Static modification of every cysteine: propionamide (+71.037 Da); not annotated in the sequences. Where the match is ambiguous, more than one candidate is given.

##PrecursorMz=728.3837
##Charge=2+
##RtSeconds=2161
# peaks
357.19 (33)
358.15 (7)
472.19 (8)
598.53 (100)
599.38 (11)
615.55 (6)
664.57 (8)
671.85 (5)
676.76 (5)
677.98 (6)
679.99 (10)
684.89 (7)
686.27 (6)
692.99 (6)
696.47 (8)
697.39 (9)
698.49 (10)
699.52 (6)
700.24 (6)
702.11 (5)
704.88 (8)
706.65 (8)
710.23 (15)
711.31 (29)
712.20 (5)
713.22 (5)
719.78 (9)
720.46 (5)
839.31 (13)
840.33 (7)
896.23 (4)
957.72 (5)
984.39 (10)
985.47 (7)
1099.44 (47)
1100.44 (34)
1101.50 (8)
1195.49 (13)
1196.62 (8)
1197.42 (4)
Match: PYPNAAVRDDPLK
Match probability: 99%
Next best: nothing close
Chemical formula: C65H102N18O20
Theoretical neutral mass: 1454.7518 Da
Precursor mass error: +0.7 ppm
Explained intensity: 50%
Cleavages seen: 4 of 12
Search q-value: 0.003
Protein match: Msx2-interacting protein (Spen, Q62504)
Organism: Mus musculus
Precursor neutral mass: 1454.753 Da
Stretches of unproven order: N4-D10, P11-K13
Peak assignments: y3 357.19; y11 1195.49; y11²⁺ 598.53; y12²⁺ 679.99; b3 358.15; b10 1099.44; b9 or y9 984.39; b10 isotope 1100.44

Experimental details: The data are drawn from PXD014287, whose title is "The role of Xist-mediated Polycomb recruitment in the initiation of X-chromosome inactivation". The sample was obtained from Mus musculus. Conditions of this sample: strain: male embryonic stem cells, Xist-TetOP; material: differentiating embryonic stem cells; treatment: doxycycline (Xist induction); dose: 1.5 µg/ml; time: day 3 of differentiation; medium: LIF withdrawal differentiation medium (DMEM, 10% FBS); extract: Xist ChIRP pull-down, SDS-PAGE separated. Proteins were cut into peptides with trypsin. Mass spectrometer used: LTQ Orbitrap Velos. Fragment m/z values are accurate only to about 0.5.